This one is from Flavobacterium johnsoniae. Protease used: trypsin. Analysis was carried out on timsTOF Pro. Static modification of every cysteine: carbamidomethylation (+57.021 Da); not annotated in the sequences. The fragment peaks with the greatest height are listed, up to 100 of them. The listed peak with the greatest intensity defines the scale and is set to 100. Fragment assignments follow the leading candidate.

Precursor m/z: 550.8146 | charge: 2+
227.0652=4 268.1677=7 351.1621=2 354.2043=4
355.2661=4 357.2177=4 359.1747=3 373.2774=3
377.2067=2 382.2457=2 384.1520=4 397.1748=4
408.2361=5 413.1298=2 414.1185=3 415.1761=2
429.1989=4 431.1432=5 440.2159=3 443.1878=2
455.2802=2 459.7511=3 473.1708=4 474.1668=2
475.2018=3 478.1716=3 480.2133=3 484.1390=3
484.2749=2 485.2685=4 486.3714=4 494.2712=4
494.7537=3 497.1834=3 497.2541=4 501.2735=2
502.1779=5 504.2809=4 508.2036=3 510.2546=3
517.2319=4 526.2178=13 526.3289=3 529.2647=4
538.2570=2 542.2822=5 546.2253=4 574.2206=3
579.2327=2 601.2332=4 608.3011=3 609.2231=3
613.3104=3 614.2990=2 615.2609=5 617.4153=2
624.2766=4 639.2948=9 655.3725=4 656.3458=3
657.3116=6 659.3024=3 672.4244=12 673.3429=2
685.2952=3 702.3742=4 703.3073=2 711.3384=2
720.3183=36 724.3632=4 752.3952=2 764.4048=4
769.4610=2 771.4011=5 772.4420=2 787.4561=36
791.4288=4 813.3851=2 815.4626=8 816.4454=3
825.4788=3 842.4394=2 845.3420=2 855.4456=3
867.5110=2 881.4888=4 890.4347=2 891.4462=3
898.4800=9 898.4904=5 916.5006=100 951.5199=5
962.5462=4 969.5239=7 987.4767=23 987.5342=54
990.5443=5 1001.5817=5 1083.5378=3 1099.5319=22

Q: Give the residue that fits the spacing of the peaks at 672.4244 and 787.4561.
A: It works out to 115.0317, which fits aspartate (D) (residue mass 115.0269).

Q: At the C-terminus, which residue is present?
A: K = lysine.

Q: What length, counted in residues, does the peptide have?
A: It contains 10 residues.

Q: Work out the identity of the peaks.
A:
- 373.2774: y3
- 429.1989: b4
- 431.1432: int(EDGE)
- 485.2685: y9-H2O^2
- 486.3714: y4
- 494.2712: y9^2
- 615.2609: b6
- 672.4244: y6
- 787.4561: y7
- 898.4904: y8-H2O
- 916.5006: y8
- 969.5239: y9-H2O
- 987.5342: y9

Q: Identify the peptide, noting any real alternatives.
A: IAEDGEILLK
Estimated confidence: 99%

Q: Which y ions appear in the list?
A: y3, y4, y6, y7, y8 and y9.

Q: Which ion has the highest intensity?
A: The identity of the m/z 916.5006 peak is y8: the last 8 residues (EDGEILLK), charge 1+.